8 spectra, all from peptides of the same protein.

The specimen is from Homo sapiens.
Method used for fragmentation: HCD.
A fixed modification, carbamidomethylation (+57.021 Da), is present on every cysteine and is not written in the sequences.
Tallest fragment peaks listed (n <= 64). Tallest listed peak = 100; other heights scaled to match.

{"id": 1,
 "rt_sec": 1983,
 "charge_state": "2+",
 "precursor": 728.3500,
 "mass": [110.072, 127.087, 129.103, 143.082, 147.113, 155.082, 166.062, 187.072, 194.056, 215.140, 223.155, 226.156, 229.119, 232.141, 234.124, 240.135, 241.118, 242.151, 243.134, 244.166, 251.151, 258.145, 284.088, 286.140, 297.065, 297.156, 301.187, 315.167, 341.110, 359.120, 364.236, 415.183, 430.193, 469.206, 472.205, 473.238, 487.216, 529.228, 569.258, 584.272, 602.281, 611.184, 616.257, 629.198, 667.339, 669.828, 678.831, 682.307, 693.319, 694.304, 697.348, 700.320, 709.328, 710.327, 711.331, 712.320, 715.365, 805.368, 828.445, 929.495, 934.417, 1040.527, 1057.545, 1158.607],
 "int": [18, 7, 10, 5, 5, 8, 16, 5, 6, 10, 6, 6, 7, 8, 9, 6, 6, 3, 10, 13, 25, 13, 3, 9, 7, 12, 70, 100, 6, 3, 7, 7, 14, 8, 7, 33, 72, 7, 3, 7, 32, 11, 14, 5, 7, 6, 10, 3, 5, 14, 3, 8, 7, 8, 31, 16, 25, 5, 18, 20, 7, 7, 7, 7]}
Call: HCTQTLLEGDGPK
Est. probability: 99%
Peak annotations: 301.187 = y3; 473.238 = y5; 602.281 = y6; 715.365 = y7; 929.495 = y9; 828.445 = y8; 110.072 = H immonium; 244.166 = y2; 129.103 = y1-H2O; 415.183 = int. LEGD; 584.272 = y6-H2O; 1158.607 = y11; 1057.545 = y10; 1040.527 = y10-NH3; 226.156 = y2-H2O; 147.113 = y1; 697.348 = y7-H2O; 359.120 = int. EGDG; 569.258 = b10-H2O++

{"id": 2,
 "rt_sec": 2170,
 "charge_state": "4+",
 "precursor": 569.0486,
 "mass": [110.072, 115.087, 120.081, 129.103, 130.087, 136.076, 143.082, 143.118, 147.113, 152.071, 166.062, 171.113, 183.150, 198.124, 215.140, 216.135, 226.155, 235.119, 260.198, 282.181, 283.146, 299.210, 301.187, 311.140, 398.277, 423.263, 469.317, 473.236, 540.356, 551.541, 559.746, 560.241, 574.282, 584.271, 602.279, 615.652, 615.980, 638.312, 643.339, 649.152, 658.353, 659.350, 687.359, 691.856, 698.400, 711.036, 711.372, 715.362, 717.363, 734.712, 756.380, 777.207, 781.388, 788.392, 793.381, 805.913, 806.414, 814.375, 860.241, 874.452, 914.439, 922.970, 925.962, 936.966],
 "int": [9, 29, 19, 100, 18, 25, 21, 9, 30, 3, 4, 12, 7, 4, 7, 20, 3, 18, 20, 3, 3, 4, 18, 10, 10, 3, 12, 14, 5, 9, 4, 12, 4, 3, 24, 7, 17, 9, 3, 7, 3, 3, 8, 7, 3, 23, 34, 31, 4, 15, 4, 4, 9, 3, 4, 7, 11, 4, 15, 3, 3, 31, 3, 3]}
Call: AAASKPHVEIRQDGDQFYIK
Est. probability: 99%
Peak annotations: 129.103 = y1-H2O; 711.372 = y18+++ M+1; 922.970 = y15++; 147.113 = y1; 115.087 = a2; 136.076 = Y immonium; 711.036 = y18+++; 143.082 = b2; 260.198 = y2; 120.081 = F immonium; 130.087 = y1-NH3; 734.712 = y19+++; 806.414 = y13++ M+1; 110.072 = H immonium; 687.359 = y17+++; 805.913 = y13++; 615.652 = y15+++; 691.856 = y11++; 756.380 = y12++; 874.452 = y14++; 658.353 = y16+++; 788.392 = b15++; 423.263 = y3; 283.146 = b4-H2O; 698.400 = y5; 925.962 = b17++

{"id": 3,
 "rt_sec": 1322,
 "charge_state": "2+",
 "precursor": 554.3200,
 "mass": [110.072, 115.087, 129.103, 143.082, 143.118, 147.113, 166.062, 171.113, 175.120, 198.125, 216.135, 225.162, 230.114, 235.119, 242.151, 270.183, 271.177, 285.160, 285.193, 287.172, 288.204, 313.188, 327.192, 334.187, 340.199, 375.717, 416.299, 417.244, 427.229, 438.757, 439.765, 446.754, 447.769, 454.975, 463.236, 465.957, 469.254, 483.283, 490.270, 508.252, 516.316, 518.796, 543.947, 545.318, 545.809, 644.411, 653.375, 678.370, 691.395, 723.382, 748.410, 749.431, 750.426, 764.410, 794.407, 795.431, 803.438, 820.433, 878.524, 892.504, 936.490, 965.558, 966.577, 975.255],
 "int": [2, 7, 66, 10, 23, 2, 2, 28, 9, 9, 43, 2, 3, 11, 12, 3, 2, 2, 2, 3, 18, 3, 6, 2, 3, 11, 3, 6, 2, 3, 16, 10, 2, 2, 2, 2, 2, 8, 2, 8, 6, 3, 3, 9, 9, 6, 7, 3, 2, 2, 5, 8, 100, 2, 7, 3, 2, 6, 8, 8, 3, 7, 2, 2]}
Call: AASKPHVEIR
Est. probability: 99%
Peak annotations: 750.426 = y6; 216.135 = int. SK; 288.204 = y2; 439.765 = y7++; 375.717 = y6++; 235.119 = int. PH; 143.082 = b2; 175.120 = y1; 545.318 = p-H2O++; 198.125 = int. SK-H2O; 545.809 = p-NH3++; 483.283 = y8++; 878.524 = y7; 653.375 = y5; 965.558 = y8; 115.087 = a2; 417.244 = y3; 327.192 = y5++; 516.316 = y4; 820.433 = b8; 313.188 = int. SKP; 287.172 = int. ASK; 340.199 = b4-H2O; 518.796 = y9++; 230.114 = b3; 271.177 = y2-NH3; 334.187 = int. PHV; 691.395 = b7; 110.072 = H immonium

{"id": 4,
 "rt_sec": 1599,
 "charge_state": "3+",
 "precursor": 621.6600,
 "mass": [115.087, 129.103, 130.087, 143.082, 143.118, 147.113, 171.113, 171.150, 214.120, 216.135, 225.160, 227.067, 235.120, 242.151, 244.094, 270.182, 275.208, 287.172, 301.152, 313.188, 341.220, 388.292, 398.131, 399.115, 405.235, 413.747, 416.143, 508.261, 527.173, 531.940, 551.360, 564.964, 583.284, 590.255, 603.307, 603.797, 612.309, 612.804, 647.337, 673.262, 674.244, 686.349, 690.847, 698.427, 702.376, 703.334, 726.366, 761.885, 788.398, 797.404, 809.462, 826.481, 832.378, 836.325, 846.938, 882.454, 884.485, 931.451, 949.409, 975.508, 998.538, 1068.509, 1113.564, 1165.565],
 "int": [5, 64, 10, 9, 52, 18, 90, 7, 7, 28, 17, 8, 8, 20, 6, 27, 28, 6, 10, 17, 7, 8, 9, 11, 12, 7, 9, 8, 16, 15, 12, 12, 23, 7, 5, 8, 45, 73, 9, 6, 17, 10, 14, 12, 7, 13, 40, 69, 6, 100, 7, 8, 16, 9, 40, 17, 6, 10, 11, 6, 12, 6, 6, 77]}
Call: VAVAAASKPHVEIRQDGD
Est. probability: 90%
Peak annotations: 797.404 = y15++; 171.113 = b2; 1165.565 = y10; 761.885 = y14++; 143.118 = a2; 726.366 = y13++; 846.938 = y16++; 216.135 = int. SK; 270.182 = b3; 583.284 = y10++; 242.151 = int. AVA; 313.188 = int. SKP; 882.454 = y17++; 832.378 = y7; 531.940 = y15+++; 690.847 = y12++; 703.334 = y6; 564.964 = y16+++; 698.427 = b8; 301.152 = int. AAAS; 931.451 = y8; 416.143 = y4-H2O; 143.082 = int. AA; 647.337 = y11++; 235.120 = int. PH; 341.220 = b4; 590.255 = y5; 214.120 = int. AAA; 244.094 = int. QD; 788.398 = y15-H2O++; 1068.509 = y9; 287.172 = int. ASK; 115.087 = int. AA-CO

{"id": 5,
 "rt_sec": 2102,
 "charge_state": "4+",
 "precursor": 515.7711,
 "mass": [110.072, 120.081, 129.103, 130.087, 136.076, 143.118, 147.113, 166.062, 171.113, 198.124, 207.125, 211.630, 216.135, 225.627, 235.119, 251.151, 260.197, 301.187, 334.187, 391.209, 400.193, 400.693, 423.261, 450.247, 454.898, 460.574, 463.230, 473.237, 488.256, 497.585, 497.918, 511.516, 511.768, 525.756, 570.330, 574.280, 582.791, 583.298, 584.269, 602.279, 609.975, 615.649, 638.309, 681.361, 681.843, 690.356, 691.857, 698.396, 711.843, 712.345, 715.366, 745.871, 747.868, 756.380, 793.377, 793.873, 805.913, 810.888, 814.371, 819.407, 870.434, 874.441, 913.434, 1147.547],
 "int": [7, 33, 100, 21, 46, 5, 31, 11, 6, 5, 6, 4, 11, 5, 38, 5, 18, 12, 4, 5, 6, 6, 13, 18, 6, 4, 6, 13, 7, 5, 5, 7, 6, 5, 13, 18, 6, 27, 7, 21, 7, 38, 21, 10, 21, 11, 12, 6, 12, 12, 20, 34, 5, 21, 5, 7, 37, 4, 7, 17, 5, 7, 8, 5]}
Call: SKPHVEIRQDGDQFYIK
Est. probability: 99%
Peak annotations: 129.103 = y1-H2O; 136.076 = Y immonium; 235.119 = int. PH; 615.649 = y15+++; 805.913 = y13++; 745.871 = b13++; 120.081 = F immonium; 147.113 = y1; 583.298 = y14+++; 681.843 = b12++; 756.380 = y12++; 130.087 = y1-NH3; 260.197 = y2; 450.247 = b4; 819.407 = b14++; 570.330 = y4; 423.261 = y3; 691.857 = y11++; 216.135 = b2; 681.361 = y5-NH3; 511.516 = p-NH3++++; 110.072 = H immonium; 874.441 = y14++; 454.898 = b12+++; 511.768 = p-NH3++++ M+1; 207.125 = int. PH-CO; 400.193 = int. RQD; 463.230 = int. PHVE; 225.627 = b4++; 870.434 = y7; 497.918 = b13+++ M+1; 497.585 = b13+++; 747.868 = y12-NH3++; 198.124 = b2-H2O; 810.888 = b14-NH3++; 334.187 = int. PHV

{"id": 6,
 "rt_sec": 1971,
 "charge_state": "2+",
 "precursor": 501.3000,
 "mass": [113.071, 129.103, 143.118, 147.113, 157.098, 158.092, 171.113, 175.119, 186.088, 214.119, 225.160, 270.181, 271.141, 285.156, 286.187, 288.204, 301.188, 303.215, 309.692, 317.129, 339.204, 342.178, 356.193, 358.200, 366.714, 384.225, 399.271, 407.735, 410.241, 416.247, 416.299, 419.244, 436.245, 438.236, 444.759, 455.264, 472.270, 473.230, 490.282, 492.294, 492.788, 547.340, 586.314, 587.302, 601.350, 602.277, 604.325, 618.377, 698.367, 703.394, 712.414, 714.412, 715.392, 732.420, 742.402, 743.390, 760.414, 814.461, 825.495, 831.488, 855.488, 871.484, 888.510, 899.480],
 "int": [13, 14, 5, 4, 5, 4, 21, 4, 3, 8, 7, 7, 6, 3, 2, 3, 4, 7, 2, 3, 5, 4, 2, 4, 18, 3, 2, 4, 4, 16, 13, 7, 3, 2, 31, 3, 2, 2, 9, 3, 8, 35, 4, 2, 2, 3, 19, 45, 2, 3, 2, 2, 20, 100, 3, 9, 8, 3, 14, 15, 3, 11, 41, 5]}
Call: LGVNAMLRK
Est. probability: 99%
Peak annotations: 732.420 = y6; 618.377 = y5; 888.510 = y8; 547.340 = y4; 444.759 = y8++; 171.113 = b2; 715.392 = y6-NH3; 366.714 = y6++; 416.247 = y7++; 831.488 = y7; 129.103 = y1-H2O; 416.299 = y3; 871.484 = y8-NH3; 492.788 = p-NH3++; 214.119 = int. VN; 270.181 = b3; 303.215 = y2; 419.244 = b8-H2O++; 271.141 = int. GVN; 157.098 = int. GV; 143.118 = a2; 358.200 = y6-NH3++; 342.178 = int. GVNA; 147.113 = y1; 158.092 = int. NA-CO; 407.735 = y7-NH3++; 436.245 = y8-NH3++; 814.461 = y7-NH3; 285.156 = int. VNA; 186.088 = int. NA; 855.488 = b8; 384.225 = b4; 455.264 = b5; 492.294 = p-H2O++; 317.129 = int. NAM; 601.350 = y5-NH3; 309.692 = y5++; 472.270 = int. AMLR; 438.236 = b5-NH3; 286.187 = y2-NH3; 399.271 = y3-NH3

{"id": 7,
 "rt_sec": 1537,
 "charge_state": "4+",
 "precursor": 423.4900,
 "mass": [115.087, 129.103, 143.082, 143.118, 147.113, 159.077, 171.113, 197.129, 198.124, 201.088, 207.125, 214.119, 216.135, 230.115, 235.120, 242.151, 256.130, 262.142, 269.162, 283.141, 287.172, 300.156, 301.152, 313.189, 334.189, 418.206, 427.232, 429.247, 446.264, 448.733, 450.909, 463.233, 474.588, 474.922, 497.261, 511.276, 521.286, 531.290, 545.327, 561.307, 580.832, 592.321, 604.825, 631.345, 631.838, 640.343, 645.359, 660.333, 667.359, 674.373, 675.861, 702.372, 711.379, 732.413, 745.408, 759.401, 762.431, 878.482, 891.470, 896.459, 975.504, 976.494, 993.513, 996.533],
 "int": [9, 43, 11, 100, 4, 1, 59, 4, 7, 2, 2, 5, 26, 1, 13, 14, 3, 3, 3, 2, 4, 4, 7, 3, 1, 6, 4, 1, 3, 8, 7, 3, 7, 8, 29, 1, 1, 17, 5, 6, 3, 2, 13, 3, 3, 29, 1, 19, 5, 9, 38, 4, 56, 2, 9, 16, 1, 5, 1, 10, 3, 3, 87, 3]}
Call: VAVAAASKPHVEIRQD
Est. probability: 90%
Peak annotations: 143.118 = a2; 993.513 = y8; 171.113 = b2; 711.379 = y13++; 675.861 = y12++; 497.261 = y8++; 640.343 = y11++; 216.135 = int. SK; 660.333 = y5; 531.290 = y4; 759.401 = y6; 242.151 = int. AVA; 235.120 = int. PH; 604.825 = y10++; 143.082 = int. AA; 896.459 = y7; 115.087 = int. AA-CO; 448.733 = y7++; 474.922 = y13+++ M+1; 450.909 = y12+++; 301.152 = int. AAAS; 474.588 = y13+++; 198.124 = int. SK-H2O; 561.307 = y9++; 418.206 = y3; 214.119 = int. AAA; 427.232 = y11+++; 702.372 = y13-H2O++; 287.172 = int. ASK; 580.832 = b12++; 975.504 = y8-H2O; 976.494 = y8-NH3; 269.162 = int. ASK-H2O; 313.189 = int. SKP; 463.233 = int. PHVE; 732.413 = int. PHVEIR; 207.125 = int. PH-CO; 230.115 = int. AAS; 334.189 = int. PHV; 159.077 = int. AS

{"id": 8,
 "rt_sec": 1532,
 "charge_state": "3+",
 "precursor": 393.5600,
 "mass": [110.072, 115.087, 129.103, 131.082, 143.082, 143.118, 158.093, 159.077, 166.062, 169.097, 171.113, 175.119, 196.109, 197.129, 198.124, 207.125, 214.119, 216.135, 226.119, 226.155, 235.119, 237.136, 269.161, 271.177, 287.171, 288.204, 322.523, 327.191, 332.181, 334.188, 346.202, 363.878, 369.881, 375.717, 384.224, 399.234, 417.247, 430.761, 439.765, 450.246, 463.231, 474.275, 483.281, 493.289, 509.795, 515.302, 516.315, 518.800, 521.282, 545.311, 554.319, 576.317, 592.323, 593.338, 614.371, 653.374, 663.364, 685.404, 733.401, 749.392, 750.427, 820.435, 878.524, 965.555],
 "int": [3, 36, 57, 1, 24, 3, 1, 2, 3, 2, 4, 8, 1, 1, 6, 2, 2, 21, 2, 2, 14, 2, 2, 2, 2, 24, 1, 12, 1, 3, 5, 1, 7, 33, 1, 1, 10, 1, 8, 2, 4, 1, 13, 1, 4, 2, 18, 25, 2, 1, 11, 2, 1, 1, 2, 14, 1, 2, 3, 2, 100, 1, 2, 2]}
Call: AAASKPHVEIR
Est. probability: 99%
Peak annotations: 750.427 = y6; 115.087 = a2; 375.717 = y6++; 518.800 = y9++; 288.204 = y2; 143.082 = b2; 216.135 = int. SK; 516.315 = y4; 653.374 = y5; 235.119 = int. PH; 483.281 = y8++; 327.191 = y5++; 554.319 = y10++; 417.247 = y3; 439.765 = y7++; 175.119 = y1; 369.881 = y10+++; 198.124 = int. SK-H2O; 346.202 = y9+++; 463.231 = int. PHVE; 509.795 = y9-H2O++; 334.188 = int. PHV; 733.401 = y6-NH3; 110.072 = H immonium; 269.161 = int. ASK-H2O; 576.317 = int. PHVEI; 965.555 = y8; 878.524 = y7; 207.125 = int. PH-CO; 287.171 = int. ASK; 450.246 = int. SKPH; 214.119 = b3; 271.177 = y2-NH3; 159.077 = int. AS; 237.136 = int. HV; 226.155 = int. KP; 131.082 = int. AS-CO; 158.093 = y1-NH3; 474.275 = y8-H2O++; 332.181 = b7++; 322.523 = y8+++; 663.364 = b7; 399.234 = y3-H2O; 430.761 = y7-H2O++; 196.109 = b3-H2O; 384.224 = int. ASKP; 545.311 = y10-H2O++

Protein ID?
Cellular retinoic acid-binding protein 1 (CRABP1, P29762).

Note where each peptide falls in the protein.
LGVNAMLRK (23-31), VAVAAASKPHVEIRQD (32-47), VAVAAASKPHVEIRQDGD (32-49), AAASKPHVEIR (35-45), AAASKPHVEIRQDGDQFYIK (35-54), AASKPHVEIR (36-45), SKPHVEIRQDGDQFYIK (38-54), HCTQTLLEGDGPK (95-107).

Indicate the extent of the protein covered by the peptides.
covered=45; length=137 residues; coverage=33%